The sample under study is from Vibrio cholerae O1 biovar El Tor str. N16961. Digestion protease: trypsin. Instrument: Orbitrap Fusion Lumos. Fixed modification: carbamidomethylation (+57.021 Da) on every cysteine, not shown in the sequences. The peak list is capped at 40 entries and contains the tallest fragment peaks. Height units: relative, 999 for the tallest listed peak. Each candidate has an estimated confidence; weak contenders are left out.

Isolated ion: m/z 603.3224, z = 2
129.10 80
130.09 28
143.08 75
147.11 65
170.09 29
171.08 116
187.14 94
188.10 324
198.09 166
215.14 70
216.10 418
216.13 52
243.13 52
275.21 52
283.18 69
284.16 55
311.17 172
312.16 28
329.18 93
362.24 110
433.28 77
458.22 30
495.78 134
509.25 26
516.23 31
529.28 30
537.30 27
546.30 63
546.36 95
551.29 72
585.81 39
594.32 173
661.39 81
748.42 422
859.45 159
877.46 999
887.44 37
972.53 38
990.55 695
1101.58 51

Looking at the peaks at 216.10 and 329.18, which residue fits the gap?
The spacing of 113.08 matches leucine or isoleucine (L/I), whose residue mass is 113.08.

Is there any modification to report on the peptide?
No, nothing to report.

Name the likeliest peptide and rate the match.
NTIESDLASKK, 0.99

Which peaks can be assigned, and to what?
147.11 is y_1 | 275.21 is y_2 | 362.24 is y_3 | 433.28 is y_4 | 546.36 is y_5 | 661.39 is y_6 | 748.42 is y_7 | 877.46 is y_8 | 990.55 is y_9 | 495.78 is y_9 2+ | 546.30 is y_10 2+ | 216.10 is b_2 | 329.18 is b_3 | 458.22 is b_4 | 129.10 is y_1-H2O | 130.09 is y_1-NH3 | 859.45 is y_8-H2O | 972.53 is y_9-H2O | 537.30 is y_10-H2O 2+ | 198.09 is b_2-H2O | 311.17 is b_3-H2O | 312.16 is b_3-NH3 | 188.10 is a_2 | 594.32 is precursor-H2O 2+ | 187.14 is int(TI-CO) | 215.14 is int(TI) | 216.13 is int(SK) | 243.13 is int(IE)

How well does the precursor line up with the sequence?
Using the theoretical m/z of 603.3222, one obtains an error of +0.3 ppm.

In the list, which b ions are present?
b2, b3 and b4.